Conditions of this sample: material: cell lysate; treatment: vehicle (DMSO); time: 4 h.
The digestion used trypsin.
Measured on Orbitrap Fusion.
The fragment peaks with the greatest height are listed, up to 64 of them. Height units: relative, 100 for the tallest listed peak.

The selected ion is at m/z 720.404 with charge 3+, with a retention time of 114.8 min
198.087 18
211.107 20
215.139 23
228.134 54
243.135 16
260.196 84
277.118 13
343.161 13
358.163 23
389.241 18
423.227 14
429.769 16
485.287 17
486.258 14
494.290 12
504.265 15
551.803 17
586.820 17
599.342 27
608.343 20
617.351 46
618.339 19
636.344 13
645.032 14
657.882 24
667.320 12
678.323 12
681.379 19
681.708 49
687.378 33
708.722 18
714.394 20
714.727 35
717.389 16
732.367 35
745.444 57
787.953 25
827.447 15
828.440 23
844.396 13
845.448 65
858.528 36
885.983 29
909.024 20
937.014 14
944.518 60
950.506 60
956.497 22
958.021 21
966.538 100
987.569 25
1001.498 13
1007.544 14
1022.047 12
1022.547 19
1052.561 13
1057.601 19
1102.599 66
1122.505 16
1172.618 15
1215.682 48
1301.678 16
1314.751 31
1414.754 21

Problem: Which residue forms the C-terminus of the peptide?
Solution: Lysine, written K.

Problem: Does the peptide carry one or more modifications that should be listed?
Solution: No.

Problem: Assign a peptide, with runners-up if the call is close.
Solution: VQDNKFIVLDELKLDEIK 99%

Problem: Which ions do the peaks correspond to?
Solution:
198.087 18 none
211.107 20 b2-NH3
215.139 23 EL-CO internal
228.134 54 b2
243.135 16 EL internal
260.196 84 y2
277.118 13 none
343.161 13 b3
358.163 23 LDE internal
389.241 18 y3
423.227 14 b7(2+)
429.769 16 y7(2+)
485.287 17 y8-H2O(2+)
486.258 14 y4-H2O
494.290 12 y8(2+)
504.265 15 y4
551.803 17 y9(2+)
586.820 17 b10(2+)
599.342 27 y5-H2O
608.343 20 y10(2+)
617.351 46 y5
618.339 19 none
636.344 13 none
645.032 14 none
657.882 24 y11(2+)
667.320 12 none
678.323 12 none
681.379 19 none
681.708 49 none
687.378 33 y17(3+)
708.722 18 none
714.394 20 prec-H2O(3+)
714.727 35 prec-NH3(3+)
717.389 16 none
732.367 35 b6
745.444 57 y6
787.953 25 y13(2+)
827.447 15 b7-H2O
828.440 23 none
844.396 13 none
845.448 65 b7
858.528 36 y7
885.983 29 b15(2+)
909.024 20 y15(2+)
937.014 14 none
944.518 60 b8
950.506 60 b16(2+)
956.497 22 none
958.021 21 y16-NH3(2+)
966.538 100 y16(2+)
987.569 25 y8
1001.498 13 none
1007.544 14 none
1022.047 12 y17-NH3(2+)
1022.547 19 y17-NH3(2+) 13C
1052.561 13 none
1057.601 19 b9
1102.599 66 y9
1122.505 16 none
1172.618 15 b10
1215.682 48 y10
1301.678 16 b11
1314.751 31 y11
1414.754 21 b12